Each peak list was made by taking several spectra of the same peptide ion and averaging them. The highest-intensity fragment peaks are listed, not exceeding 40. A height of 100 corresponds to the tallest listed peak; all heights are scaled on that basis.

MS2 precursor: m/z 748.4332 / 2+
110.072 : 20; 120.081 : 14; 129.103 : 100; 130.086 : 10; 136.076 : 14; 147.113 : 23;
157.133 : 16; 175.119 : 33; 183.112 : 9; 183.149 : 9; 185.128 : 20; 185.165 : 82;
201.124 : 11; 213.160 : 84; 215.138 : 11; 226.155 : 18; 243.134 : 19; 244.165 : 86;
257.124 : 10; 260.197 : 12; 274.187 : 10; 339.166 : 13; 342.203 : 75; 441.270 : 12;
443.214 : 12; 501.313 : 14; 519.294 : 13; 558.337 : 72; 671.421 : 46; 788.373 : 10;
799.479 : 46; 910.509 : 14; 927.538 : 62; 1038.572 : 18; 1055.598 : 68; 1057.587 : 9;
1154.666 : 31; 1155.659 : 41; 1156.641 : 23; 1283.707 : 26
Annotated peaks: 175.12 [y1], 185.17 [a2], 213.16 [b2], 215.14 [int(LE-CO)], 243.13 [int(LE)], 257.12 [int(QQ)], 274.19 [y2], 342.20 [b3], 441.27 [b4], 501.31 [y5], 558.34 [y6], 671.42 [y7], 799.48 [y8], 910.51 [y9-NH3], 927.54 [y9], 1038.57 [y10-NH3], 1055.60 [y10], 1154.67 [y11], 1155.66 [y11+i], 1283.71 [y12]
Putative peptide: VLEVQQQLGGGIVR
Match confidence: 0.99
Next best: none found
Calculated monoisotopic mass: 1494.8518 Da; Protein match: ATP synthase subunit beta (atpD, P0ABB4); Species: Escherichia coli; Order taken from the database: V1-L2, G10-I12

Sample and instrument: The origin of the sample is Escherichia coli. Peptides were fragmented with HCD.